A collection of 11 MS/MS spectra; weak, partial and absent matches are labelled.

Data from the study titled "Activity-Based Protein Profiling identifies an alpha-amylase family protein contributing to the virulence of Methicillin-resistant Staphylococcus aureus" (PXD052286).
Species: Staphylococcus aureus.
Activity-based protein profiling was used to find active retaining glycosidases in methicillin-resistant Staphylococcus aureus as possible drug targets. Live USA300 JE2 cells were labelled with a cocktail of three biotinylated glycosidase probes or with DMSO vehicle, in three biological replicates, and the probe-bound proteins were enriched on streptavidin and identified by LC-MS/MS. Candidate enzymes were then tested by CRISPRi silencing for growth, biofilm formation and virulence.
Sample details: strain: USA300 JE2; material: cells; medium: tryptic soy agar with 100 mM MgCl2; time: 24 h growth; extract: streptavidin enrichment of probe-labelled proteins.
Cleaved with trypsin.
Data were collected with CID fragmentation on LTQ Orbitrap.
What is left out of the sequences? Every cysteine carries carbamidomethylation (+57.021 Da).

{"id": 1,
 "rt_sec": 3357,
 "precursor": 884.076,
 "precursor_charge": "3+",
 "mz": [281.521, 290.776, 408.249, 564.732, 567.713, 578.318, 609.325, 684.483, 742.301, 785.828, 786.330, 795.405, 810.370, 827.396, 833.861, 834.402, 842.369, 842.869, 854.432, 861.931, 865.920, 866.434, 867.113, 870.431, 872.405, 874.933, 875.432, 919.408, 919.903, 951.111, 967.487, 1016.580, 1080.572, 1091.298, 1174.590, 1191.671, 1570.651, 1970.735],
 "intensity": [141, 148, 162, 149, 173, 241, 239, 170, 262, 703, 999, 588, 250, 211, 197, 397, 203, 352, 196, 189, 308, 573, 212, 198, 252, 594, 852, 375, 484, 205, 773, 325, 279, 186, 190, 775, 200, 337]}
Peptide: FETVMNDDFNTANAITAWYDLAK (60%)
Peak identities: 609.325 = y5; 795.405 = y6; 866.434 = y7; 967.487 = y8; 1080.572 = y9; 1570.651 = b14

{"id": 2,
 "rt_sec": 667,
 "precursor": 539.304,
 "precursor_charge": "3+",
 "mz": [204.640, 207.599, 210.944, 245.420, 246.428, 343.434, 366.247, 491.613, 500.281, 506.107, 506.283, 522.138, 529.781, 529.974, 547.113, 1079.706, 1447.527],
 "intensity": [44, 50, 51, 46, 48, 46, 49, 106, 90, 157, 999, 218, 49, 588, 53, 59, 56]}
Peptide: not identified

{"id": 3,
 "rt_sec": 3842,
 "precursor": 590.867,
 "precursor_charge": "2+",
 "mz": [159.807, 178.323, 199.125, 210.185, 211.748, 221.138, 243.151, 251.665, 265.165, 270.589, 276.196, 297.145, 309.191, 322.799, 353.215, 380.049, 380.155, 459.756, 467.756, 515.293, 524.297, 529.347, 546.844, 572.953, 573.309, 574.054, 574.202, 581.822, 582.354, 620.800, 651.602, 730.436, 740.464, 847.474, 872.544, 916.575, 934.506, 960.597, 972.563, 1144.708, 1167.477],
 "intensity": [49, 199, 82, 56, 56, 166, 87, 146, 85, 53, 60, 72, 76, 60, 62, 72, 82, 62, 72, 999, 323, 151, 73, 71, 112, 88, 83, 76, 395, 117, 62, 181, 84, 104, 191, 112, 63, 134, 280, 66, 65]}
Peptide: unknown

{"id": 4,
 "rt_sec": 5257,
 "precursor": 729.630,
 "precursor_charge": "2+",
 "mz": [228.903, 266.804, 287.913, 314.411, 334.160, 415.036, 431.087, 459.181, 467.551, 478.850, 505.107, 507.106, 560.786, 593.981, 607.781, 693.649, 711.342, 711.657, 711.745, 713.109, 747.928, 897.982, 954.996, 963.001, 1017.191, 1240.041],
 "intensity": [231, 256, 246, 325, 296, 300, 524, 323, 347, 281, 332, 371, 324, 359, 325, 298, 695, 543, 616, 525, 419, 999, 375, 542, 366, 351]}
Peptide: unknown

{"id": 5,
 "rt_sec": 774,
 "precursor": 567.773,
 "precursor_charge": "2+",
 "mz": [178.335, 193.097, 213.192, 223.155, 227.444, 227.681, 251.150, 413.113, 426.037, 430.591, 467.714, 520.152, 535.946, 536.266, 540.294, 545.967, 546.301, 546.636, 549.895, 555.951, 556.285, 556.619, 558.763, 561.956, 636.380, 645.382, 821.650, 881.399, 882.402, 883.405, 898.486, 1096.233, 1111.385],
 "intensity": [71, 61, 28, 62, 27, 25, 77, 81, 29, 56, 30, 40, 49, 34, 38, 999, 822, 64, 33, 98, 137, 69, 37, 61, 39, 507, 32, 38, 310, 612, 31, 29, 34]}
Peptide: not identified

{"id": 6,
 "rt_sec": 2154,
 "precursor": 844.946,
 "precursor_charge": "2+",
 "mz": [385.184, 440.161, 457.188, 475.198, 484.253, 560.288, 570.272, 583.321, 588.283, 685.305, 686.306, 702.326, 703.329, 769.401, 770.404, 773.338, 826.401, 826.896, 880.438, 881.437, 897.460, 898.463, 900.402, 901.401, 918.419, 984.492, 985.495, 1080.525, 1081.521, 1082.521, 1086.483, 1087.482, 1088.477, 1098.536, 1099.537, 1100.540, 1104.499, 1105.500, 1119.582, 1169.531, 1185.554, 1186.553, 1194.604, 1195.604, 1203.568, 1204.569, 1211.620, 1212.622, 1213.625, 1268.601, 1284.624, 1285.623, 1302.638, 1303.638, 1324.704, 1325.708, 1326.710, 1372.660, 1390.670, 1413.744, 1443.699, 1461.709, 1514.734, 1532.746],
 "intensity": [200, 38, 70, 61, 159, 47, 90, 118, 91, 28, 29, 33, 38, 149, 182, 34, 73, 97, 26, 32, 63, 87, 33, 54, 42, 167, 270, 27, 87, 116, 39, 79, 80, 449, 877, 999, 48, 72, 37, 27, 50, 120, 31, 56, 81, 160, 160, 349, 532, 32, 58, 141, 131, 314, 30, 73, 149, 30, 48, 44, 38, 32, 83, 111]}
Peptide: no reliable match

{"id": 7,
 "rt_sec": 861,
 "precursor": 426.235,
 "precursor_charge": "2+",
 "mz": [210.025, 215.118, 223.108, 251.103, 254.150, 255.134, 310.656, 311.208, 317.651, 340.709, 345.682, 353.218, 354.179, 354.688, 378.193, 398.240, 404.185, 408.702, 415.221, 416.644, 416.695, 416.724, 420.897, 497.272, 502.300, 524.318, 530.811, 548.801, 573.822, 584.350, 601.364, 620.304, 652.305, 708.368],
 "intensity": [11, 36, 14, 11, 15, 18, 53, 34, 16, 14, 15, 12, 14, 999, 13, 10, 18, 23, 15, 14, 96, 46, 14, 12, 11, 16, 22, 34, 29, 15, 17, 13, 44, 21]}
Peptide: no confident match

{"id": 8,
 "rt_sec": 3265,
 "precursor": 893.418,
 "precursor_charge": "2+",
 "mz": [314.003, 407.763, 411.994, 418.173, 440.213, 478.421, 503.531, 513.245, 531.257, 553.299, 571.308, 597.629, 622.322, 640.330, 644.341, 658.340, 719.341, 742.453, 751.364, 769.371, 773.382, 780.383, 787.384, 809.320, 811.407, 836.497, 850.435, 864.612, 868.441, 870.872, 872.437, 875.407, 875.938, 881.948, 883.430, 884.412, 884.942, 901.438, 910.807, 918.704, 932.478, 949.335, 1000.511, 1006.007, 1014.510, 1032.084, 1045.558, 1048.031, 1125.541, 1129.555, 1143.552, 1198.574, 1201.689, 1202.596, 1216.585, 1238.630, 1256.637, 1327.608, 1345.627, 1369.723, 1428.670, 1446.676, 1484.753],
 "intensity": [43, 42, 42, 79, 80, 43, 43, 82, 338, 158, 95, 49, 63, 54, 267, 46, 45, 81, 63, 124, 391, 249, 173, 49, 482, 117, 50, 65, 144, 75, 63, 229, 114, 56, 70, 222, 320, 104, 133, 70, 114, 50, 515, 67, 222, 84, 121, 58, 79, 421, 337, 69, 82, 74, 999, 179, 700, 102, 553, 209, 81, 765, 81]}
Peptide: not identified

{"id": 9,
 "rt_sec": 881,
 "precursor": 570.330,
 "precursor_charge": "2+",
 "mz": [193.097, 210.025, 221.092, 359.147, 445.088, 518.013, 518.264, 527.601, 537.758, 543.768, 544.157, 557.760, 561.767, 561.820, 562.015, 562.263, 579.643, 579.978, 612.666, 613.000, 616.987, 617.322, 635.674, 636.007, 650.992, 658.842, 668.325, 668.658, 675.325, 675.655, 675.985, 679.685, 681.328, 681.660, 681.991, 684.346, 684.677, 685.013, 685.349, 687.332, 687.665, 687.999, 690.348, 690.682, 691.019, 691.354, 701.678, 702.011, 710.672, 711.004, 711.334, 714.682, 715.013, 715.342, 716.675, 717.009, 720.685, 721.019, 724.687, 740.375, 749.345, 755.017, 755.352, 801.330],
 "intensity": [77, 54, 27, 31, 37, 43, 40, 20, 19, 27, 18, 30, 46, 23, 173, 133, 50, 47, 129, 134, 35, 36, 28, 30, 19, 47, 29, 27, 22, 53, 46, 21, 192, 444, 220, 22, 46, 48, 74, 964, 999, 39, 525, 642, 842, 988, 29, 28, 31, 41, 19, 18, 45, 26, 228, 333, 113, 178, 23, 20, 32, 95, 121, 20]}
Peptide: unknown

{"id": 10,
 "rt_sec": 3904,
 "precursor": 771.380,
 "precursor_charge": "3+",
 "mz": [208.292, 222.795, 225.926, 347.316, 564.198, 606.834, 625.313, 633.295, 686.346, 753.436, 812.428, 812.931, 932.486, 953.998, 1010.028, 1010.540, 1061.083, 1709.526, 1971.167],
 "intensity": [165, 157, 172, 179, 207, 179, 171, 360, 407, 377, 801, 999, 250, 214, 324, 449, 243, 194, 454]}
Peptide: unassigned

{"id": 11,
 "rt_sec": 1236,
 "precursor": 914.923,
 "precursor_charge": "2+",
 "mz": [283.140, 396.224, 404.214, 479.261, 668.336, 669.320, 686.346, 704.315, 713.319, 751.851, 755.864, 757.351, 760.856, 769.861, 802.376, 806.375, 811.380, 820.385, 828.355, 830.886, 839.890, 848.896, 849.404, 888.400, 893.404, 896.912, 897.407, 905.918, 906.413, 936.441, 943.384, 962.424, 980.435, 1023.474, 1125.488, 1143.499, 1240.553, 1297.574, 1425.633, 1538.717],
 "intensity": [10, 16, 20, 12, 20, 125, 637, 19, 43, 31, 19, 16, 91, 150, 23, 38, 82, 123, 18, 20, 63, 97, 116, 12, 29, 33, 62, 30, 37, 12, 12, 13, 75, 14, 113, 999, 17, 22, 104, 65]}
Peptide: unassigned